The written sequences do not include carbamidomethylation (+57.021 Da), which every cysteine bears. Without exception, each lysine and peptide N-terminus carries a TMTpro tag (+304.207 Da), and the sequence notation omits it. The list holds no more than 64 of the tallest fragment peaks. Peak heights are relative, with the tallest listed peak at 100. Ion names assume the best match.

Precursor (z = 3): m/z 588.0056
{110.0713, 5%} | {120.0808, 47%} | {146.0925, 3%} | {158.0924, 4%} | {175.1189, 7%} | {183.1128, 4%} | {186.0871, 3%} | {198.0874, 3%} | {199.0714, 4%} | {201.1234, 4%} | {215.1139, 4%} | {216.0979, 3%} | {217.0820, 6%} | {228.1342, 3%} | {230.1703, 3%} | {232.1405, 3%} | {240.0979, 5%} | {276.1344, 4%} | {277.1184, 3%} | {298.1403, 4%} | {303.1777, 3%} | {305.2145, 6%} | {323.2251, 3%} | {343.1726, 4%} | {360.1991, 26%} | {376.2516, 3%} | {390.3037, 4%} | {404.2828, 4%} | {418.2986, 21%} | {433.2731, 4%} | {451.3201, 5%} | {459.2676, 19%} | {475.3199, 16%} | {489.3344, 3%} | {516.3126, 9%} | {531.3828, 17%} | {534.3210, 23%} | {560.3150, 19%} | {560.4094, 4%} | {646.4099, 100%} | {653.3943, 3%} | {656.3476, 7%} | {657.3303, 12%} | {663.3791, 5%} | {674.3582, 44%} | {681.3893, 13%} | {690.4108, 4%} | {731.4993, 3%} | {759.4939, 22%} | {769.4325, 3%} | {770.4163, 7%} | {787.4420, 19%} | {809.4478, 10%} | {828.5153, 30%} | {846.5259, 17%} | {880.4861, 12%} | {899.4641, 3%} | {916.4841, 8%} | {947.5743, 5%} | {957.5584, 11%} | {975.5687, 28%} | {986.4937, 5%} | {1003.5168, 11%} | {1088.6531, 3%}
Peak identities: y1 (175.12), y2 (232.14), y3 (303.18), y4 (360.20), y5 (459.27), y6 (560.32), y7 (674.36), y8 (787.44), y9 (916.48), y10 (1003.52), b1 (418.30), b2 (531.38), b3 (646.41), b4 (759.49), b5 (846.53), b6 (975.57), b7 (1088.65), y1-NH3 (158.09), y2-NH3 (215.11), y4-NH3 (343.17), y7-H2O (656.35), y7-NH3 (657.33), y8-H2O (769.43), y8-NH3 (770.42), y9-NH3 (899.46), y10-NH3 (986.49), b5-H2O (828.52), b6-H2O (957.56), a1 (390.30), a4 (731.50), a6 (947.57), int IS-H2O (183.11), int GAG (186.09), int NT-H2O (198.09), int SE-H2O (199.07), int IS (201.12), int NT (216.10), int SE (217.08), int LN (228.13), whole tag (305.21)
Assignment: LLDISELNTVGAGR
Assignment confidence: very high
PTMs: only the fixed ones; Elemental formula: C70[13C]7H133N19[15N]2O25; Calculated mass: 1760.9957 Da; Share of listed intensity explained: 72%; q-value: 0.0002; Protein: Wolf-Hirschhorn syndrome candidate 2 (Human) (Nelfa, Q5U2N1); Neutral mass: 1760.995 Da

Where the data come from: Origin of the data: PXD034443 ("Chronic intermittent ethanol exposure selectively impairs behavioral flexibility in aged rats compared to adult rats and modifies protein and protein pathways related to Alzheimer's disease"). Sample from Rattus norvegicus. Conditions of this sample: material: hippocampus; time: aged (70 weeks old at start); tmt mix: ethanol gavage and water gavage rats; fraction: 8. The digesting enzyme was trypsin. Note that the instrument was Q Exactive HF.